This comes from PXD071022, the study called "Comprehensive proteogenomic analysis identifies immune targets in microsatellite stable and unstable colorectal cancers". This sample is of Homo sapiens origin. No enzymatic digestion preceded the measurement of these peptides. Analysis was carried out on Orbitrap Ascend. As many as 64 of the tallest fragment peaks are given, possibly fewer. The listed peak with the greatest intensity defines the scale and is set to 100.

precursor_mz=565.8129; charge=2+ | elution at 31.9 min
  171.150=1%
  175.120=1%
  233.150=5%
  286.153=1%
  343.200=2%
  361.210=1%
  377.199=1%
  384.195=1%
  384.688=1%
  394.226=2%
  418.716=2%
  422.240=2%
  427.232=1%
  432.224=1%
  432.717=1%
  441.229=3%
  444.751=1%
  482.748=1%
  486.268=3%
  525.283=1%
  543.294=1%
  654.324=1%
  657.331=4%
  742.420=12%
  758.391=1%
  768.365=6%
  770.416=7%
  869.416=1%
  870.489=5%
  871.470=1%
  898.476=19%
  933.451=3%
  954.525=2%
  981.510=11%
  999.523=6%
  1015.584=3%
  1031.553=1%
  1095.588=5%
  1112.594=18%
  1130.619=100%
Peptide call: REKENIQTL
Certainty: 98%
Molecular formula: C47H83N15O17
Share of listed intensity explained: 72%
Protein: Ankycorbin (RAI14, Q9P0K7)
Residues: 833-841
Taxon: Homo sapiens
Stretches of unproven order: R1-E2, K3-E4
Assigned peaks: [(1130.62, "parent"), (898.48, "b(7)"), (742.42, "a(6)"), (981.51, "b(8)-H2O"), (770.42, "b(6)"), (999.52, "b(8)"), (233.15, "y(2)"), (657.33, "b(5)"), (441.23, "b(7)-NH3(2+)"), (343.20, "y(3)-H2O"), (525.28, "b(4)-H2O"), (543.29, "b(4)"), (361.21, "y(3)"), (377.20, "b(6)-NH3(2+)"), (286.15, "b(2)")]